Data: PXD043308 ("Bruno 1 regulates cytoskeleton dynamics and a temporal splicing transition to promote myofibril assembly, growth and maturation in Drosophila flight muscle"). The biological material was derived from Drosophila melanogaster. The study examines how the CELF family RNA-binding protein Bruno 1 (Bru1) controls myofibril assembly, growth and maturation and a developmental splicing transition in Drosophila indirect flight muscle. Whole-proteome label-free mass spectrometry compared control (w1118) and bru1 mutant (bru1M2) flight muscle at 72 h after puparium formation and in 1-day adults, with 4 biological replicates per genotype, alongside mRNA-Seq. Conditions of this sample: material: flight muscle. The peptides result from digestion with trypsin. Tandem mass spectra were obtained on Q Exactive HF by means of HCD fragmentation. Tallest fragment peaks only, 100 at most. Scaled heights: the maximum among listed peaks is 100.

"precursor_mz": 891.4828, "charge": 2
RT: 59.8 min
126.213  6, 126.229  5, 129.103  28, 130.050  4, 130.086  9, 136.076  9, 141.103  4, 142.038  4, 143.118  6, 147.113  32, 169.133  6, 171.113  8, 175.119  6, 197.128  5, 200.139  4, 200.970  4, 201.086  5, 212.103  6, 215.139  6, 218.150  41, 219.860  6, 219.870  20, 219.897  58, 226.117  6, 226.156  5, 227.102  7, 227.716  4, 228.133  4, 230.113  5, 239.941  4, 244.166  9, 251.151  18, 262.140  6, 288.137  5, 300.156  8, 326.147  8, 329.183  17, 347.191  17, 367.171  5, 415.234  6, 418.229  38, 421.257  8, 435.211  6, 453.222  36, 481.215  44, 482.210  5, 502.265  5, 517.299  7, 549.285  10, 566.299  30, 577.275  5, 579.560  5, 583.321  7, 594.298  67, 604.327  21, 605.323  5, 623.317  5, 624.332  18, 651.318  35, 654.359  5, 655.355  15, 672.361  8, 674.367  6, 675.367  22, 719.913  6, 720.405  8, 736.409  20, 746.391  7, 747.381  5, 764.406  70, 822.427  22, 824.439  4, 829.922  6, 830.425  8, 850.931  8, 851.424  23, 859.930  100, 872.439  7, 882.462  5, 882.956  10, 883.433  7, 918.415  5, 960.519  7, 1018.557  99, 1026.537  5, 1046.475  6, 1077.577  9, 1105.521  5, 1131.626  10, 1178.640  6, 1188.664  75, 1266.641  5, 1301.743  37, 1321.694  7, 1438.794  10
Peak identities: y10 (1018.557), y12 (1188.664), b8 (764.406), b6 (594.298), b5 (481.215), y2 (218.150), y4 (418.229), y13 (1301.743), a5 (453.222), b7 (651.318), y1 (147.113), y1-H2O (129.103), y7 (675.367), y8 (822.427), y6 (604.327), a8 (736.409), b13-H2O^2 (624.332), internal HL (251.151), y3 (347.191), y3-H2O (329.183), parent-NH3^2 (882.956), y14 (1438.794), y11 (1131.626), y1-NH3 (130.086), b4-H2O (326.147), internal VAE (300.156), internal LG (171.113), internal HLGL (421.257), b8-H2O (746.391), y5 (517.299), b10 (960.519), internal LG-CO (143.118), y14^2 (719.913), internal PV-CO (169.133), b14-NH3^2 (674.367), b12 (1178.640), internal PVFA (415.234), internal TQ-H2O (212.103), parent-H2O^2 (882.462), internal AE (201.086), b6-NH3 (577.275), internal TQ (230.113), internal PVFAS (502.265), internal TQH (367.171), b8-NH3 (747.381), internal PV (197.128), y2-H2O (200.139)
Possible peptides:
1) GGTQHLGLPVFASVAEAK [99%]
Modified residues: none | Elemental formula: C80H128N22O24 | Calculated mass: 1780.9472 Da | Precursor mass error: +2.2 ppm | Intensity explained: 65% | From protein: Succinate--CoA ligase [ADP/GDP-forming] subunit alpha, mitochondrial (Scsalpha1, Q94522) | Neutral mass: 1780.951 Da